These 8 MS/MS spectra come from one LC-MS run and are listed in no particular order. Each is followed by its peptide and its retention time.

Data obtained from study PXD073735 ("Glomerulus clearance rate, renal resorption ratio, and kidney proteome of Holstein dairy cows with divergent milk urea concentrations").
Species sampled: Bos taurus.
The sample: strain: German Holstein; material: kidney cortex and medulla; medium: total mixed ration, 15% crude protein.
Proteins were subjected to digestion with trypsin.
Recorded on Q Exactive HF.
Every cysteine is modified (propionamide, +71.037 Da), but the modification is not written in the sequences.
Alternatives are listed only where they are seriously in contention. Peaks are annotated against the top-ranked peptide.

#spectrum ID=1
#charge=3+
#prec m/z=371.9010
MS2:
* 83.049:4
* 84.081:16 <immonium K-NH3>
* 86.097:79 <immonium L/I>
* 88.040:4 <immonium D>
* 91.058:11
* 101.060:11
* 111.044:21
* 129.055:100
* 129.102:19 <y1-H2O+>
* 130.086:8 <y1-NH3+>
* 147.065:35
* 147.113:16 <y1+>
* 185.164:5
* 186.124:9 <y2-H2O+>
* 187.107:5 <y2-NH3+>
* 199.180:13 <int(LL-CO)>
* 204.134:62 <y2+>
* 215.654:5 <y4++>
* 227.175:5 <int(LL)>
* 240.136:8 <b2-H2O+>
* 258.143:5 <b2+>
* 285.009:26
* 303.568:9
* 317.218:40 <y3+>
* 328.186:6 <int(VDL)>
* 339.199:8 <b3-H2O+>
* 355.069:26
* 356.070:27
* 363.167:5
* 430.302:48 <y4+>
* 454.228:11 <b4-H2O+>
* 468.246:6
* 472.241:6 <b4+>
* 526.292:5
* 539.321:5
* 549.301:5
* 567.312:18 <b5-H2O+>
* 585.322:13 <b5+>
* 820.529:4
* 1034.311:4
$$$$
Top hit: EKVDLVLLGK 99%
Retention time: 52.7 min

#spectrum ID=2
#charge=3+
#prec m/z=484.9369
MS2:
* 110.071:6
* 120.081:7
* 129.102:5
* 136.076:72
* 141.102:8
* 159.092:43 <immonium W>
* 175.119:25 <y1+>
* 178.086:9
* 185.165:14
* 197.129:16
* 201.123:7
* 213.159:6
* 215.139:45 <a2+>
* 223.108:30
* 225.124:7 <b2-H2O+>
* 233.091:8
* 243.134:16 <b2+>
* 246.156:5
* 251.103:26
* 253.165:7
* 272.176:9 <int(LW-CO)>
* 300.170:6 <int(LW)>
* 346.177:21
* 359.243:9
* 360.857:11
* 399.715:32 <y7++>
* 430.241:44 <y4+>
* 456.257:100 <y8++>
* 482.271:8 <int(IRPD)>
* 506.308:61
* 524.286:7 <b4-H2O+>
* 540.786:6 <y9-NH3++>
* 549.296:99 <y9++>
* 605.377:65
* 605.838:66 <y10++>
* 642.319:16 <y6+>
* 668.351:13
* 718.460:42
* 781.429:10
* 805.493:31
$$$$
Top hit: ELLWIRPDAPSR 99%
Probable second peptide in the scan: YSIVFIAR, charge 2, m/z 484.78; its peaks: y2+ 246.156, b2+ 251.103, y3+ 359.243, y4+ 506.308, y5+ 605.377, y6+ 718.460, y7+ 805.493
Retention time: 60.3 min

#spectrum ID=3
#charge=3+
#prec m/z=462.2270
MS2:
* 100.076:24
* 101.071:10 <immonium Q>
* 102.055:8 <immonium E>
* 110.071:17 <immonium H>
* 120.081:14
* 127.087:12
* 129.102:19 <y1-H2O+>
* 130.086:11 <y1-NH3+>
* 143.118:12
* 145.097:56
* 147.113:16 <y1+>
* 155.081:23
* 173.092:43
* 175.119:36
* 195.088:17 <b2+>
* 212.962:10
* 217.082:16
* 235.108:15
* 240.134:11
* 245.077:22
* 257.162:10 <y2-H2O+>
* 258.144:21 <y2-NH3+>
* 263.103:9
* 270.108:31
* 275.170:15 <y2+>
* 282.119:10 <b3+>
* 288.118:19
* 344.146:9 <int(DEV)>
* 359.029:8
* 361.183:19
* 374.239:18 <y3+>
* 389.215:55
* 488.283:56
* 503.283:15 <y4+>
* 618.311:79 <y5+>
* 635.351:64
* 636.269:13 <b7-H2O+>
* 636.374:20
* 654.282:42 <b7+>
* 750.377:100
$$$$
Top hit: GHSLSDGLDEVQK 99%
Probable second peptide in the scan: ATDFVVDR, charge 2, m/z 461.73; its peaks: b2+ 173.092, y1+ 175.119, b3+ 288.118, y3+ 389.215, y4+ 488.283, y5+ 635.351, y6+ 750.377
Retention time: 34.2 min

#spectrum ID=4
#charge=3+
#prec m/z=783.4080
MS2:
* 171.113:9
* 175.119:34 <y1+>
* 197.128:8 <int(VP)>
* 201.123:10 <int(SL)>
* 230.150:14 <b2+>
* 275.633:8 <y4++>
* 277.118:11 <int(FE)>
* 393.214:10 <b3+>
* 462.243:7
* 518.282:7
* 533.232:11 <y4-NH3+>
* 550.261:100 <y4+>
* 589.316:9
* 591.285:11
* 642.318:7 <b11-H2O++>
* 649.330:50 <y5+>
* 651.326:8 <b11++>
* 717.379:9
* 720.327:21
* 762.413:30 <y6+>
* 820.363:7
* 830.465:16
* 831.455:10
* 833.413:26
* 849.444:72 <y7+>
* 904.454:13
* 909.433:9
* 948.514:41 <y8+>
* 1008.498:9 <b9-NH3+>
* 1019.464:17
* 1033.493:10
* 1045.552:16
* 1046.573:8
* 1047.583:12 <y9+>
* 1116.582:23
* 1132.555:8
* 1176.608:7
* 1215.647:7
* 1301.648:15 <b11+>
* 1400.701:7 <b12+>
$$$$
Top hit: TKYPGTYLTFEVVSLVPYDR 99%
Retention time: 83.0 min

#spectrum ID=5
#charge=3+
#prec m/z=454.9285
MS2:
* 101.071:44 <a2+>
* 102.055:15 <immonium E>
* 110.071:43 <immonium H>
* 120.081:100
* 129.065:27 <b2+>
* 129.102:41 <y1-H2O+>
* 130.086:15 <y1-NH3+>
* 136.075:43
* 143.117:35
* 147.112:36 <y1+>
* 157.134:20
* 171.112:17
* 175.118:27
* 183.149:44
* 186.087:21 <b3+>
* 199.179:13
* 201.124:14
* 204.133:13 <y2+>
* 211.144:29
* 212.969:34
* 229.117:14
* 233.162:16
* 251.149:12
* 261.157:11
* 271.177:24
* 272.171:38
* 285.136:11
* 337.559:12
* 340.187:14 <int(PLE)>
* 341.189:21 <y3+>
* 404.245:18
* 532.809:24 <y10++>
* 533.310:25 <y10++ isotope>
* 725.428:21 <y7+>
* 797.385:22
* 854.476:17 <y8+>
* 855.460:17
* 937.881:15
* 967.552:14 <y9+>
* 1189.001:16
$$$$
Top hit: GAGLPLESAILHGK 99%
Retention time: 59.5 min

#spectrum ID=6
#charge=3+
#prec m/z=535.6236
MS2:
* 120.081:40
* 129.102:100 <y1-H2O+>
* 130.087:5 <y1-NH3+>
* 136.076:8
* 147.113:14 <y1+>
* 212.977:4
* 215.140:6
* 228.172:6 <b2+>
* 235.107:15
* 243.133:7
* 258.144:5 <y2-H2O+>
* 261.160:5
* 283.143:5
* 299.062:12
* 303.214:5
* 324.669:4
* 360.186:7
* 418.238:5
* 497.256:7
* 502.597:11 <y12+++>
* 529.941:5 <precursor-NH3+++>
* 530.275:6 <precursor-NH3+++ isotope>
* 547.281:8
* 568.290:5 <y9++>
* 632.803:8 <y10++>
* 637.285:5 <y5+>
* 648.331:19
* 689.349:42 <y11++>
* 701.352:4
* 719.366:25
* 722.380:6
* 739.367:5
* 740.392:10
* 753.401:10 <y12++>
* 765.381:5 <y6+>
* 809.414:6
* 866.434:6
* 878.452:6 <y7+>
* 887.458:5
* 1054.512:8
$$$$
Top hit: VKLEEQLKETMEK 99%
Probable second peptide in the scan: KLFYSTFATEDRK, charge 3, m/z 535.95; its peaks: y2+ 303.214, y3+ 418.238, y4+ 547.281, y5+ 648.331, y6+ 719.366, b6+ 740.392, y7+ 866.434, y9+ 1054.512
Retention time: 44.3 min

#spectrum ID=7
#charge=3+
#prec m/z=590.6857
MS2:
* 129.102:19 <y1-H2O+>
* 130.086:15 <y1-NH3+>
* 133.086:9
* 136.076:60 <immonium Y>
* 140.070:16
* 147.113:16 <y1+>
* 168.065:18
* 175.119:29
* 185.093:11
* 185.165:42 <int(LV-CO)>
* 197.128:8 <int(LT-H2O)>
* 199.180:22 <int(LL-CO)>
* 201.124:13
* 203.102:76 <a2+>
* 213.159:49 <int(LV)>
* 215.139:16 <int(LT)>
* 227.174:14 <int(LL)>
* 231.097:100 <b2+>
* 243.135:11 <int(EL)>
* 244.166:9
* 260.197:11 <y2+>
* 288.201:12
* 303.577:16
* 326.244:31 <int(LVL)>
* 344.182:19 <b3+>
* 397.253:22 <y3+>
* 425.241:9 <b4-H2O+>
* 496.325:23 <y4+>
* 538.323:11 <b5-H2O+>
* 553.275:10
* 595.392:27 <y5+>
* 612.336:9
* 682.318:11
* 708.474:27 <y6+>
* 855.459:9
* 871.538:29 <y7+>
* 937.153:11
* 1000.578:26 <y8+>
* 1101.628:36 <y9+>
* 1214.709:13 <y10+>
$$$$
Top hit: TELVLLTEYLVVHLK 99%
Retention time: 88.1 min

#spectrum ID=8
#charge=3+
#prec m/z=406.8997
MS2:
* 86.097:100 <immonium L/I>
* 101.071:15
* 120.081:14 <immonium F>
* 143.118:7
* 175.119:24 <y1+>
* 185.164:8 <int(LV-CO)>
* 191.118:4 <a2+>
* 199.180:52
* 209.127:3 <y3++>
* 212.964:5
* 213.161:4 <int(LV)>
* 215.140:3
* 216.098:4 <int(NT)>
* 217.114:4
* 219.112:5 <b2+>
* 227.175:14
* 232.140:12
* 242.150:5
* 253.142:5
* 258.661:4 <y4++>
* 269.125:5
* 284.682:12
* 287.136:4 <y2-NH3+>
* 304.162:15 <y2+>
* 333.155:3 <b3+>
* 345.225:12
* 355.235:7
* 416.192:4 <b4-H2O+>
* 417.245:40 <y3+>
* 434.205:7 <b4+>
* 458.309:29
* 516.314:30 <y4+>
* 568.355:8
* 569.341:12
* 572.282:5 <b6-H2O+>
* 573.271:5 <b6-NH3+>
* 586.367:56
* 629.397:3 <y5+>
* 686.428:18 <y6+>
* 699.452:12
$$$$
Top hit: FANTVGLVIER 99%
Retention time: 54.9 min